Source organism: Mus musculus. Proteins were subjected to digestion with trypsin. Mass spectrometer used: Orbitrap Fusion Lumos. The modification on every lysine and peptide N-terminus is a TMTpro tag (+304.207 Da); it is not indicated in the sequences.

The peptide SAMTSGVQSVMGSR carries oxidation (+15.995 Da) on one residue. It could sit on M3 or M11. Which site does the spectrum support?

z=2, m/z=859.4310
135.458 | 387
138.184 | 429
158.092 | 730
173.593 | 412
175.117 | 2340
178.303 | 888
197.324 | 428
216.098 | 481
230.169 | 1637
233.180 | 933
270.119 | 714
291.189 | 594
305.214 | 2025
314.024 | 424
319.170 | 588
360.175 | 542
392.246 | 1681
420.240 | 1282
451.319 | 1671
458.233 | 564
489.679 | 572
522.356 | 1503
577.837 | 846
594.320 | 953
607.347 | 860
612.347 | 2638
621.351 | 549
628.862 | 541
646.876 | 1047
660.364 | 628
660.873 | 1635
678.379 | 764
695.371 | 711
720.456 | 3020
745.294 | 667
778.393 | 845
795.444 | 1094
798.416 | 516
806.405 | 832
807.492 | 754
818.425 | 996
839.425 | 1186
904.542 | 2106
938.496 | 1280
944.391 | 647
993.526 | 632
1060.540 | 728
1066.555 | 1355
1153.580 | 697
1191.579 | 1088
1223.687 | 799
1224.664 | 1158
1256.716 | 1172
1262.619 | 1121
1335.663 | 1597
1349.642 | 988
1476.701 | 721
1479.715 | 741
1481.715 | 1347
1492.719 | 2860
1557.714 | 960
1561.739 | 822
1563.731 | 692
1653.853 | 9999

b6 at 839.425, b7 at 938.496 and b8 at 1066.555: consistent with M11, not with M3. Result: site M11, SAMTSGVQSVM[+15.9949]GSR.

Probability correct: 99%
Assignments: 158.092 = y1-17 | 175.117 = y1 | 305.214 = whole tag | 319.170 = y3 | 392.246 = b1 | 594.320 = b3 | 695.371 = b4 | 839.425 = b6 | 938.496 = b7 | 1060.540 = y11-64 | 1066.555 = b8 | 1153.580 = b9 | 1191.579 = y12-64 | 1262.619 = y13-64